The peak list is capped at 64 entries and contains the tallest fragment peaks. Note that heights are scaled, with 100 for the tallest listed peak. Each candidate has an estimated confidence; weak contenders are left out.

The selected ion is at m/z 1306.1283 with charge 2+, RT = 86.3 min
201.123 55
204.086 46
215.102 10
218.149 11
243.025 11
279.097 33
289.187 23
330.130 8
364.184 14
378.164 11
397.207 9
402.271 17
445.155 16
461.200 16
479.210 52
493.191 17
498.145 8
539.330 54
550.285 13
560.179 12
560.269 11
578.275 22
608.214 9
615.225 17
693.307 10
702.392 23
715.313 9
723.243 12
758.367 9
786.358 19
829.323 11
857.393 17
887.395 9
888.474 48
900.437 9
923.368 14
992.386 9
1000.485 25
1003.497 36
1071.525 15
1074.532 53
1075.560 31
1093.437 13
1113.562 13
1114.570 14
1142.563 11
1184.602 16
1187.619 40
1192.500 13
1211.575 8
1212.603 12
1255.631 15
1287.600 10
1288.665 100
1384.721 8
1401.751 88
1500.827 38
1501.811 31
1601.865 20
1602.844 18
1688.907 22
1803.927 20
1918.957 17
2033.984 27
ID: SLYDVDDDSTVITLADWYHLAAK [99%]
Modified residues: none
Calculated mass: 2610.2490 Da
Precursor error: -2.6 ppm
Matched intensity: 73%
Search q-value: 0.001
From protein: laccase (lcc1, A0A1X9J0N4)
Protein positions: 156-178
Observed mass: 2610.242 Da
Residues the ladder does not order: S1-L2, A22-K23
Ions assigned:
201.123 55 b2
204.086 46 n/a
215.102 10 internal DV
218.149 11 y2
243.025 11 n/a
279.097 33 internal YD
289.187 23 y3
330.130 8 internal DVD
364.184 14 b3
378.164 11 internal YDV
397.207 9 n/a
402.271 17 y4
445.155 16 internal DVDD
461.200 16 b4-H2O
479.210 52 b4
493.191 17 internal YDVD
498.145 8 n/a
539.330 54 y5
550.285 13 a5
560.179 12 n/a
560.269 11 b5-H2O
578.275 22 b5
608.214 9 n/a
615.225 17 n/a
693.307 10 b6
702.392 23 y6
715.313 9 n/a
723.243 12 n/a
758.367 9 n/a
786.358 19 n/a
829.323 11 n/a
857.393 17 n/a
887.395 9 n/a
888.474 48 y7
900.437 9 n/a
923.368 14 b8
992.386 9 b9-H2O
1000.485 25 n/a
1003.497 36 y8
1071.525 15 n/a
1074.532 53 y9
1075.560 31 n/a
1093.437 13 b10-H2O
1113.562 13 n/a
1114.570 14 n/a
1142.563 11 n/a
1184.602 16 n/a
1187.619 40 y10
1192.500 13 b11-H2O
1211.575 8 n/a
1212.603 12 n/a
1255.631 15 n/a
1287.600 10 n/a
1288.665 100 y11
1384.721 8 y12-NH3
1401.751 88 y12
1500.827 38 y13
1501.811 31 y13 isotope
1601.865 20 y14
1602.844 18 y14 isotope
1688.907 22 y15
1803.927 20 y16
1918.957 17 y17
2033.984 27 y18

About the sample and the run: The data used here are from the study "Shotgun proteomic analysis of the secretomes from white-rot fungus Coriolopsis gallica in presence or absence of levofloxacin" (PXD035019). The specimen is from Coriolopsis gallica. The study tests whether the white-rot fungus Coriolopsis gallica degrades the fluoroquinolone antibiotic levofloxacin and which secreted enzymes may be involved. Secretomes of liquid cultures grown with or without levofloxacin (biological triplicates) were compared by shotgun proteomics. The sample: strain: CLBE55 (BRFM 3473); material: culture supernatant (secretome); medium: M7 medium with 300 µM CuSO4. Enzyme: trypsin. These spectra were measured on Q Exactive HF.